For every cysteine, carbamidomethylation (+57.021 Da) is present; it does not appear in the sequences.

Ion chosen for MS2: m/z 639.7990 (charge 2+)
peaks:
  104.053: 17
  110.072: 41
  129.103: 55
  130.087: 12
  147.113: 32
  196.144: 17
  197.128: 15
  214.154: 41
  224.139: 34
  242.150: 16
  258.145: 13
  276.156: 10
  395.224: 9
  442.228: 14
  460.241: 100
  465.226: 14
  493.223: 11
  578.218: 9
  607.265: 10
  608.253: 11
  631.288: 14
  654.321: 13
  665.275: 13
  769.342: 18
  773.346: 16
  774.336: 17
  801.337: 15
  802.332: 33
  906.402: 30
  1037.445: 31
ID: QLMHN[+0.9840]GHPSEK 0.99
Molecular formula: C53H83N17O18S | Monoisotopic mass: 1277.5823 Da | Share of listed intensity explained: 84% | Cleavages seen: 7 of 10 | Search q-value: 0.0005 | Source protein: Spectrin beta chain, non-erythrocytic 1 (Sptbn1, Q62261) | Residues: 914-924 | Organism: Mus musculus | Neutral mass: 1277.583 Da | Stretches of unproven order: Q1-L2, G6-H7, P8-S9
Peak annotations: y4+ = 460.241, y1-H2O+ = 129.103, imm H = 110.072, a2+ = 214.154, b2-H2O+ = 224.139, b7-NH3+ = 802.332, y1+ = 147.113, y9+ = 1037.445, y8+ = 906.402, y7+ = 769.342, imm M = 104.053, b2+ = 242.150, parent-NH3++ = 631.288, y4-H2O+ = 442.228, b6-NH3+ = 665.275, y6+ = 654.321, y2-H2O+ = 258.145, y1-NH3+ = 130.087, b4-NH3+ = 493.223, b5-NH3+ = 608.253, y2+ = 276.156, b5-H2O+ = 607.265

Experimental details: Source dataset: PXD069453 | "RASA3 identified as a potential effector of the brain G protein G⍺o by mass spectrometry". The analysed material came from Mus musculus. Sample conditions: material: whole brain lysate immunoprecipitate; treatment: control IgG IP; extract: gel plug in-gel tryptic digest. Protease for the digest: trypsin. These spectra were measured on Q Exactive Plus.